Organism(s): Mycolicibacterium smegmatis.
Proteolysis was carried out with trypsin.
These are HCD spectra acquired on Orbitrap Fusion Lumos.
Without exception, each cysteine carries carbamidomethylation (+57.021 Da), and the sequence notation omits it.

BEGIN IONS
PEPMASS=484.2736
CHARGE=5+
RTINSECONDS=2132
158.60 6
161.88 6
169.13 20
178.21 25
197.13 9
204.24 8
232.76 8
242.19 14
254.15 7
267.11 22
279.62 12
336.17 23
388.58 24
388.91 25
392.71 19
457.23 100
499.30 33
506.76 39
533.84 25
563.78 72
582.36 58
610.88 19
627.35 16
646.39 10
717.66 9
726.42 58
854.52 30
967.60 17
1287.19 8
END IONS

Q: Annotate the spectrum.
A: 499.30 y4 | 627.35 y5 | 726.42 y6 | 854.52 y7 | 967.60 y8 | 533.84 y9^2 | 582.36 y10^2 | 388.58 y10^3 | 610.88 y11^2 | 646.39 y12^2 | 267.11 b2 | 279.62 b5^2 | 336.17 b6^2 | 392.71 b7^2 | 457.23 b8^2 | 506.76 b9^2 | 563.78 b10^2 | 169.13 internal-PV-CO | 197.13 internal-PV | 242.19 internal-LK | 254.15 internal-GPV | 388.91 y10^3 M+1

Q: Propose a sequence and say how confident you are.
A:
- HEPGHLIEVNAGPVLKVQPNLR: confident, 99%